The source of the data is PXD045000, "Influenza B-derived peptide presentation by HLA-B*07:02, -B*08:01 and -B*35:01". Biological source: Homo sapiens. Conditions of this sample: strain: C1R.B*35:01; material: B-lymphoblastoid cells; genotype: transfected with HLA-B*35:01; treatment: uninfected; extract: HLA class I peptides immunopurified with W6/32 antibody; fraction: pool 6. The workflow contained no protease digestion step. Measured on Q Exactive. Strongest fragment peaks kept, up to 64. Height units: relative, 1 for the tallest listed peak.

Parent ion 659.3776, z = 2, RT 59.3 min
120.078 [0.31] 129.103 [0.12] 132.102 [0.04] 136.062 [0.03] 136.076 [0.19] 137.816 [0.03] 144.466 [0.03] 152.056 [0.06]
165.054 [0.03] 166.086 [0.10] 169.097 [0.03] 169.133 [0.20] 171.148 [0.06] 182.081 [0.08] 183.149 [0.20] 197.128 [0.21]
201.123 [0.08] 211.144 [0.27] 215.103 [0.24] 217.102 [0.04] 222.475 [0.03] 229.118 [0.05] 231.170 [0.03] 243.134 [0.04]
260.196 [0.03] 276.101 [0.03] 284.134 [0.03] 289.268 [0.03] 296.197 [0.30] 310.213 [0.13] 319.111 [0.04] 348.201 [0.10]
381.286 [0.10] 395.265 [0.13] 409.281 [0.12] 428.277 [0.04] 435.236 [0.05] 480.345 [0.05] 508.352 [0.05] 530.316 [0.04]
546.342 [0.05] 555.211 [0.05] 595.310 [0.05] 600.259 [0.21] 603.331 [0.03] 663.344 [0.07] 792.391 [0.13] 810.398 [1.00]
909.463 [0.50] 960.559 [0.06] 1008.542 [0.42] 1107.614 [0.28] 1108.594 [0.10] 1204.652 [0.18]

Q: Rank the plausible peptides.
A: LPVVVPLHSLDE
Est. probability: 0.99
Runners-up: none

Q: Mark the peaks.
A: 600.259 -> y5; 810.398 -> y7; 909.463 -> y8; 1008.542 -> y9; 1107.614 -> y10; 1204.652 -> y11; 211.144 -> b2; 310.213 -> b3; 409.281 -> b4; 508.352 -> b5; 428.277 -> b8++; 792.391 -> y7-H2O; 183.149 -> a2; 381.286 -> a4; 169.133 -> int. PV-CO; 197.128 -> int. PV; 201.123 -> int. SL; 229.118 -> int. LD; 296.197 -> int. PVV; 348.201 -> int. PLH; 395.265 -> int. PVVV; 435.236 -> int. PLHS; 663.344 -> int. PLHSLD